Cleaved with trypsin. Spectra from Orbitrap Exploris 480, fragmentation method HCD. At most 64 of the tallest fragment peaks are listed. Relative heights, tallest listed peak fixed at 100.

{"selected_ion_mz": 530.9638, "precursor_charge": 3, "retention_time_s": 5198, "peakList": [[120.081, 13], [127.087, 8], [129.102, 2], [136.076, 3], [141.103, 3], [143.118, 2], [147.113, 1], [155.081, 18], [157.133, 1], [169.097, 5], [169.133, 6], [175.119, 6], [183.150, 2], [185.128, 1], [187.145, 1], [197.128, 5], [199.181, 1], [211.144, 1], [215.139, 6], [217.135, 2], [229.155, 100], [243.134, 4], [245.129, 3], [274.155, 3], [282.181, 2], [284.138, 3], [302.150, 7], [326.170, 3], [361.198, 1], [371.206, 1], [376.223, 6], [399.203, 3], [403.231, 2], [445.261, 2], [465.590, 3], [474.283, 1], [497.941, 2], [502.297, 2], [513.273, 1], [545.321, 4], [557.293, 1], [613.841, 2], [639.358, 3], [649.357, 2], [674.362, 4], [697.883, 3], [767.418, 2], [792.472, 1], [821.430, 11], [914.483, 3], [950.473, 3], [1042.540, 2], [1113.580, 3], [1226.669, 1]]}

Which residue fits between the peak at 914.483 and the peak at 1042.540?
A gap of 128.057 fits glutamine (Q), residue mass 128.059.

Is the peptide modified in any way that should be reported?
Modifications to report: none.

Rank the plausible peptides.
VPPALAQFQHVLDR 99%

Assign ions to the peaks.
175.119 y1, 403.231 y3, 502.297 y4, 639.358 y5, 767.418 y6, 914.483 y7, 1042.540 y8, 1113.580 y9, 557.293 y9++, 1226.669 y10, 613.841 y10++, 649.357 y11++, 697.883 y12++, 465.590 y12+++, 497.941 y13+++, 197.128 b2, 169.133 a2, 282.181 int PAL, 120.081 F immonium